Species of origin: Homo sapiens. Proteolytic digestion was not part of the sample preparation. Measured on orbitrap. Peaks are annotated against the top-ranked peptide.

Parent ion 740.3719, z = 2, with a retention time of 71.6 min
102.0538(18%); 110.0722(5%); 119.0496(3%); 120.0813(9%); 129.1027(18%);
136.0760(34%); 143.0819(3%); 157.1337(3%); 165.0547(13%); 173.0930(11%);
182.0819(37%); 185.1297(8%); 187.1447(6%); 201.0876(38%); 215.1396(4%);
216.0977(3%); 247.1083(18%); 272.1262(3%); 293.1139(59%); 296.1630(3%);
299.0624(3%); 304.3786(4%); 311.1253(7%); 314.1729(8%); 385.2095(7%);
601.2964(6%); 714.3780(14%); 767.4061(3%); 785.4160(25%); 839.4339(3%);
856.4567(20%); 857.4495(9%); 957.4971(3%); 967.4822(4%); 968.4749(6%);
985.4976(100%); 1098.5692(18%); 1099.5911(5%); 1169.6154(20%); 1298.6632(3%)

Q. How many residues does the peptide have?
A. Residue count: 13.

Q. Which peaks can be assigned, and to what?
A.
  102.0538 immonium E
  136.0760 immonium Y
  143.0819 AA internal
  157.1337 LA-CO internal
  173.0930 AE-CO internal
  182.0819 y1
  185.1297 LA internal
  201.0876 AE internal
  216.0977 SQ internal
  272.1262 AAE internal
  293.1139 y2-H2O
  296.1630 AEL-H2O internal
  311.1253 y2
  314.1729 AEL internal
  385.2095 LAAE internal
  601.2964 b5
  714.3780 b6
  767.4061 b7-H2O
  785.4160 b7
  839.4339 b8-NH3
  856.4567 b8
  957.4971 a9
  967.4822 b9-H2O
  968.4749 b9-NH3
  985.4976 b9
  1098.5692 b10
  1169.6154 b11
  1298.6632 b12

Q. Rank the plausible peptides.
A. KSQEQLAAELAEY
Match confidence: 99%
Other possibilities: none close

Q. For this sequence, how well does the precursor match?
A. m/z calculated: 740.3699. Resulting error: +2.7 ppm.

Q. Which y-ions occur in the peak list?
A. y1 and y2.

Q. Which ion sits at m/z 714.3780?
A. The identity of the m/z 714.3780 peak is b6: the first 6 residues (KSQEQL), charge 1+.